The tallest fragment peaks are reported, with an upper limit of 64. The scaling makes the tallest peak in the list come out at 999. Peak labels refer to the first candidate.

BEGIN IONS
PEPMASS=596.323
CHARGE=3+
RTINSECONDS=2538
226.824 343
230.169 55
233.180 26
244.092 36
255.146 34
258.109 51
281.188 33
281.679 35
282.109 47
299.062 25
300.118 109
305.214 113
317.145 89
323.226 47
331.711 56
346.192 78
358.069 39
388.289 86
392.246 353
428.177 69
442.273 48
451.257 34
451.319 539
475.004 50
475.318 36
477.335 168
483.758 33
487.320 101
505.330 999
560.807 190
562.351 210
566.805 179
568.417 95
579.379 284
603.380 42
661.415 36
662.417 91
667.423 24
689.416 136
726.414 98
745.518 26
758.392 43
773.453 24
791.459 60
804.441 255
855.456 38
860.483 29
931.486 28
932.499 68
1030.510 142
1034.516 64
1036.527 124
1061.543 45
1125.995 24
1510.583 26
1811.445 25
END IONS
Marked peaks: y1 at 451.319; y2 at 579.379; y3 at 726.414; y4 at 855.456; b1 at 392.246; b2 at 505.330; b4 at 689.416; b5 at 804.441; b6 at 932.499; b7 at 1061.543; y2-NH3 at 562.351; y2-NH3 2+ at 281.679; y3-CH4SO at 662.417; y4-CH4SO at 791.459; b2-H2O at 487.320; a2 at 477.335; a4 at 661.415; DQ internal at 244.092; QE internal at 258.109; PSD-H2O internal at 282.109; PSD internal at 300.118; PSDQ internal at 428.177; whole tag at 305.214
Best hit: (+304.21)-SIPSDQEM(+15.99)QK(+304.21)
Assignment confidence: firm, 99%
Molecular formula: C63[13C]14H129N15[15N]4O26S | Monoisotopic mass: 1785.9428 Da | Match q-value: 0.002 | Measured neutral mass: 1785.947 Da | Residues whose order the peaks leave open: P3-S4

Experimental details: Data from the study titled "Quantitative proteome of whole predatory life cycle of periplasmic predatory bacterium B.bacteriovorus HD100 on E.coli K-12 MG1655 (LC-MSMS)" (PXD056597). In terms of species, the sample is from Bdellovibrio bacteriovorus HD100. Sample conditions: strain: HD100 and K-12 MG1655; material: cell pellet; genotype: wild type; medium: Ca/HEPES buffer. The proteins underwent trypsin digestion. Mass spectrometer: Orbitrap Fusion Lumos.